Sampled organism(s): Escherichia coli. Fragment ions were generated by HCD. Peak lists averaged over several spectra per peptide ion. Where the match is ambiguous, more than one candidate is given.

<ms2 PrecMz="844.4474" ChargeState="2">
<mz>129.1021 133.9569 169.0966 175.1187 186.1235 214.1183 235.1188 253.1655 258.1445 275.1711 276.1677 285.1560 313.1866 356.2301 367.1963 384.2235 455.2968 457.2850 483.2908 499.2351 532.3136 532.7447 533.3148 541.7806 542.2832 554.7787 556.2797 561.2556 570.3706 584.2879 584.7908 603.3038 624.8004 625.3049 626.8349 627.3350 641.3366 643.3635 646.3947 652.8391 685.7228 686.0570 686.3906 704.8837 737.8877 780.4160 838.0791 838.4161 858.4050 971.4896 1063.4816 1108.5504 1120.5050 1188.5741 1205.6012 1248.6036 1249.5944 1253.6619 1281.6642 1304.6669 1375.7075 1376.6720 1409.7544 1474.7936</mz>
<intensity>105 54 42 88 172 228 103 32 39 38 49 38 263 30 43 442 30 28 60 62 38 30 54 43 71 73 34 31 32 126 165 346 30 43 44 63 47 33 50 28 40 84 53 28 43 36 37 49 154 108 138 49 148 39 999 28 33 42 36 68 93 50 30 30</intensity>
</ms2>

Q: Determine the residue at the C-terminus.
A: Arginine (R)

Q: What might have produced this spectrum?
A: NVVAVPHIGSATHETR
Chance of being right: 99%

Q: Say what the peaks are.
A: 175.1187: y1+, 186.1235: a2+, 214.1183: b2+, 235.1188: PH internal, 258.1445: IGS internal, 276.1677: y2+, 313.1866: b3+, 356.2301: a4+, 367.1963: b4-NH3+, 384.2235: b4+, 455.2968: a5+, 483.2908: b5+, 554.7787: y10++, 603.3038: y11++, 625.3049: y5-H2O+, 652.8391: y12++, 737.8877: y14++, 858.4050: y8+, 971.4896: y9+, 1108.5504: y10+, 1188.5741: y11-NH3+, 1205.6012: y11+, 1304.6669: y12+, 1375.7075: y13+